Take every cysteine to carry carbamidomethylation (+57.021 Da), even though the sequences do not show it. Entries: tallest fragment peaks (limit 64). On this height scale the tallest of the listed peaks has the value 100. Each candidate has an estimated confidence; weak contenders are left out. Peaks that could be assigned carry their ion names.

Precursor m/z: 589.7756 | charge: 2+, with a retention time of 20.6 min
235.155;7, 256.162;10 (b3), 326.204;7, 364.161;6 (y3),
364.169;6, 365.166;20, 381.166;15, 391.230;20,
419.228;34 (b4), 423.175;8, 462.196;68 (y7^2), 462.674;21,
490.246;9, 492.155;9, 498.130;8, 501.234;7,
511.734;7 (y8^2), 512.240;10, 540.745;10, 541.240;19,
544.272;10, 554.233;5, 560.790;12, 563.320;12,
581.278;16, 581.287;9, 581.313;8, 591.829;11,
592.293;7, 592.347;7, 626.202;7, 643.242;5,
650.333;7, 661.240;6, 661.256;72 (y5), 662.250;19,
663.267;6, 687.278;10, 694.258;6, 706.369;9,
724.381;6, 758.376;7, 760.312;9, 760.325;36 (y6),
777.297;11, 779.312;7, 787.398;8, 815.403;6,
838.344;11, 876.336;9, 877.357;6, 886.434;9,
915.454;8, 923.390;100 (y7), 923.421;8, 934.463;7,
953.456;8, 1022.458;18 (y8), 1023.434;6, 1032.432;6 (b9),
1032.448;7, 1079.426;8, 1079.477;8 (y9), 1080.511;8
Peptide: VGVYVCHCGK (99%)
Mods: only the fixed ones | Molecular formula: C50H79N15O14S2 | Theoretical neutral mass: 1177.5372 Da | Intensity explained: 42% | Bonds covered: 7 of 9 | Protein match: CoB--CoM heterodisulfide reductase iron-sulfur subunit A (NEF87_002030, A0ABY6HQG4) | Residues: 9-18 | Protein's organism: Candidatus Lokiarchaeum | Residues the ladder does not order: C6-H7, C8-G9

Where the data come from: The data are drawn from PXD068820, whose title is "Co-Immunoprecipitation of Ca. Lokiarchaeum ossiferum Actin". The sample originates from Candidatus Lokiarchaeum ossiferum. The sample: material: formaldehyde-crosslinked cell lysate; treatment: IgG beads (control); extract: immunoprecipitation, on-bead digest. Proteins were digested with trypsin. Acquisition was done on timsTOF HT.